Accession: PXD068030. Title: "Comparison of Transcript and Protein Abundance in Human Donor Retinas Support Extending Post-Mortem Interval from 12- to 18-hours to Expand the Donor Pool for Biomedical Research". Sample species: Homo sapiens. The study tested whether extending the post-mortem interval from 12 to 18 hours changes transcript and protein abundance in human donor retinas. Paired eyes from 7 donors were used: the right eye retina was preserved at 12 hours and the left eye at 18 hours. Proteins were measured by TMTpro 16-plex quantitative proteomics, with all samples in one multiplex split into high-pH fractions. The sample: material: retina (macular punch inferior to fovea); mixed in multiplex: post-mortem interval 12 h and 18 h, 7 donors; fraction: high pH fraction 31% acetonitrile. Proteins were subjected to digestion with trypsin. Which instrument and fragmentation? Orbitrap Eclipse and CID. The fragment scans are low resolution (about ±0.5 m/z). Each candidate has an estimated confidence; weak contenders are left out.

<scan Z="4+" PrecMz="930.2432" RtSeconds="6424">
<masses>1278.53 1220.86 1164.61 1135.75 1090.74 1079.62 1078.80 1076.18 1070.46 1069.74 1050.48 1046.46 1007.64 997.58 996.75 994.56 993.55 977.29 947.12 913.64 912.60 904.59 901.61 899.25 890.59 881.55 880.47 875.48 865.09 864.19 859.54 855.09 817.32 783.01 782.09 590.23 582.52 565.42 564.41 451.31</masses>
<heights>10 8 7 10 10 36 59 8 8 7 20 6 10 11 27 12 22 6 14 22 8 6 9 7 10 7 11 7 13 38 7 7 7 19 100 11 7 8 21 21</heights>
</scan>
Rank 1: [TMTpro]-ANLNYIGLDGNIGC[Carbamidomethyl]LVN[Deamidated]GAGLAMATM[Oxidation]DIIK[TMTpro]
Match confidence: low, 45%
Runners-up: [TMTpro]-ANLNYIGLDGNIGC[Carbamidomethyl]LVN[Deamidated]GAGLAM[Oxidation]ATMDIIK[TMTpro] (very low, 35%)
Localization is not certain.
Assignments for the leading candidate: [(451.31, "y1"), (564.41, "y2"), (864.19, "y14++"), (913.64, "y15++"), (1078.80, "y18++"), (1220.86, "y21++"), (880.47, "b5"), (993.55, "b6"), (1050.48, "b7"), (582.52, "b8++"), (782.09, "b12++"), (890.59, "b14++"), (947.12, "b15++"), (996.75, "b16++"), (904.59, "y15-H2O++"), (1069.74, "y18-H2O++"), (1278.53, "y22++ or b9"), (565.42, "y2 iso1"), (881.55, "b5 iso1"), (994.56, "b6 iso1")]